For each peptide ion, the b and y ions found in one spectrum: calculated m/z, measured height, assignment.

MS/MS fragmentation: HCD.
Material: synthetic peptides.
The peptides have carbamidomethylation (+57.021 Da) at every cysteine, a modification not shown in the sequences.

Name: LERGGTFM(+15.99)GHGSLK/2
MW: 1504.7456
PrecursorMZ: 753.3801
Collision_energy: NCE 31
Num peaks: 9
147.113 28 y1+
404.250 49 y4+
580.269 14 b11++
623.785 100 b12++
680.327 68 b13++
745.366 29 y7+
908.429 21 b8+
965.451 14 b9+
1102.510 27 b10+

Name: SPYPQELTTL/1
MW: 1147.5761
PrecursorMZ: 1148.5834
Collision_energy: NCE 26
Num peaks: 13
185.092 1 b2+
348.155 3 b3+
445.208 3 b4+
573.267 12 b5+
576.324 2 y5+
702.309 29 b6+
704.383 2 y6+
801.435 100 y7+
815.393 46 b7+
916.441 26 b8+
964.499 28 y8+
1017.489 20 b9+
1061.551 4 y9+

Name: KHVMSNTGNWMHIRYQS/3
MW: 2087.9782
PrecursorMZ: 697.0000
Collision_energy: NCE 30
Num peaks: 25
106.050 1 y1+
266.161 10 b2+
365.230 7 b3+
402.212 12 y6++
485.232 3 b9++
496.270 2 b4+
553.273 14 y4+
560.771 2 y8++
578.272 5 b10++
646.304 2 y10++
666.357 17 y5+
696.828 40 y11++
697.345 100 b6+
712.322 3 b12++
753.849 2 y12++
797.365 7 y13++
803.416 33 y6+
862.885 21 y14++
912.419 19 y15++
934.456 16 y7+
969.457 8 b9+
980.949 6 y16++
1120.536 6 y8+
1286.577 2 b11+
1291.600 3 y10+

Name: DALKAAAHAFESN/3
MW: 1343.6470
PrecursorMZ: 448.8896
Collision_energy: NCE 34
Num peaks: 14
133.061 90 y1+
187.071 24 b2+
220.093 9 y2+
300.155 10 b3+
389.714 100 b8++
425.233 86 b9++
428.250 1 b4+
498.767 21 b10++
563.288 16 b11++
570.325 3 b6+
606.804 5 b12++
641.362 21 b7+
778.421 8 b8+
849.458 7 b9+

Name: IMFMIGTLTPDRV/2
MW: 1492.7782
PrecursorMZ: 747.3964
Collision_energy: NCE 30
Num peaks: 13
245.132 35 b2+
274.187 7 y2+
389.214 18 y3+
392.200 53 b3+
486.267 25 y4+
523.241 16 b4+
587.315 26 y5+
700.399 13 y6+
801.446 18 y7+
858.468 100 y8+
971.552 47 y9+
1102.593 22 y10+
1249.661 25 y11+

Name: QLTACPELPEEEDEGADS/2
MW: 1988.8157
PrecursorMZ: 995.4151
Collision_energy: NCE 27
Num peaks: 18
221.077 11 y2+
242.150 6 b2+
343.198 2 b3+
349.135 7 y4+
414.235 11 b4+
478.178 6 y5+
574.265 28 b5+
593.205 3 y6+
722.247 3 y7+
800.361 17 b7+
851.290 2 y8+
913.445 77 b8+
1077.385 100 y10+
1139.540 5 b10+
1190.469 7 y11+
1268.583 3 b11+
1397.625 3 b12+
1416.565 14 y13+

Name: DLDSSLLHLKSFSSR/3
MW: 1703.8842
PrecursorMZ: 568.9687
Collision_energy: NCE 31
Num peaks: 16
175.119 4 y1+
229.118 20 b2+
344.145 5 b3+
412.735 1 y7++
481.264 11 y8++
496.251 2 y4+
537.806 7 y9++
583.283 6 y5+
594.348 7 y10++
637.864 13 y11++
681.380 35 y12++
711.378 9 y6+
738.894 100 y13++
795.436 2 y14++
824.462 7 y7+
961.521 8 y8+

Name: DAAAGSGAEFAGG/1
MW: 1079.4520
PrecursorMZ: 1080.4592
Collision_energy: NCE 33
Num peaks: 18
133.061 3 y2+
187.071 23 b2+
204.098 9 y3+
258.108 100 b3+
329.146 41 b4+
351.166 18 y4+
386.167 34 b5+
473.199 65 b6+
480.209 7 y5+
530.221 40 b7+
551.246 2 y6+
601.258 52 b8+
608.267 3 y7+
730.300 46 b9+
752.321 6 y9+
823.358 6 y10+
877.369 15 b10+
948.406 4 b11+

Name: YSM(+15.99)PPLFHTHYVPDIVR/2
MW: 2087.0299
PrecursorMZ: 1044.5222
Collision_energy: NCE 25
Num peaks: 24
175.119 14 y1+
387.271 27 y3+
398.138 4 b3+
599.351 40 y5+
692.362 3 y11++
698.420 14 y6+
797.430 3 y13++
845.957 100 y14++
852.396 9 b7+
861.483 11 y7+
919.475 17 y15++
962.991 5 y16++
989.455 9 b8+
998.542 17 y8+
1090.503 5 b9+
1099.589 18 y9+
1227.562 6 b10+
1236.648 20 y10+
1383.717 10 y11+
1390.625 6 b11+
1489.693 14 b12+
1593.854 4 y13+
1690.906 9 y14+
1701.773 5 b14+

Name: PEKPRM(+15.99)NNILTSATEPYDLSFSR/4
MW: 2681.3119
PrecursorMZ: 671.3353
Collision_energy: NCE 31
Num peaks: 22
175.119 14 y1+
227.103 17 b2+
262.151 5 y2+
355.198 8 b3+
409.219 15 y3+
490.257 4 b13+++
492.743 100 y8++
496.251 50 y4+
548.782 15 b9++
599.305 6 b16+++
605.324 20 b10++
609.336 43 y5+
655.848 28 b11++
699.364 25 b12++
724.362 70 y6+
734.882 23 b13++
785.406 27 b14++
849.928 36 b15++
850.430 53 y15++
887.426 32 y7+
984.479 82 y8+
1037.499 9 b18++

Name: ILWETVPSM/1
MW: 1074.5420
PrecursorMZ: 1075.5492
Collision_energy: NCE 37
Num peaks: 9
150.058 7 y1+
227.175 78 b2+
237.090 36 y2+
334.143 100 y3+
413.255 47 b3+
433.212 5 y4+
542.297 35 b4+
643.345 17 b5+
742.413 4 b6+

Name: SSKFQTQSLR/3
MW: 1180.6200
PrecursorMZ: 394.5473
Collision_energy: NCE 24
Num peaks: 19
175.071 15 b2+
175.119 16 y1+
188.121 1 y3++
252.150 1 y4++
288.203 11 y2+
289.650 4 b5++
302.674 4 y5++
303.166 5 b3+
340.174 11 b6++
375.235 100 y3+
450.235 6 b4+
503.294 53 y4+
504.285 42 y8++
547.801 35 y9++
578.293 14 b5+
604.341 27 y5+
679.341 6 b6+
732.400 8 y6+
879.468 15 y7+

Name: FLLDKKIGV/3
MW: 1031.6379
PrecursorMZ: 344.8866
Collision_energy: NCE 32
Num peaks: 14
118.086 24 y1+
175.108 25 y2+
261.160 17 b2+
272.694 11 y5++
288.192 8 y3+
330.208 26 y6++
373.234 7 b6++
374.244 2 b3+
386.750 51 y7++
416.287 70 y4+
443.292 22 y8++
544.382 60 y5+
659.409 100 y6+
772.493 20 y7+

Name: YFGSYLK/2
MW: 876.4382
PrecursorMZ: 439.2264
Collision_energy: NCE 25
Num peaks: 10
147.113 7 y1+
260.197 8 y2+
311.139 11 b2+
357.695 2 y6++
368.160 1 b3+
423.260 2 y3+
455.193 1 b4+
510.292 4 y4+
567.314 100 y5+
714.382 59 y6+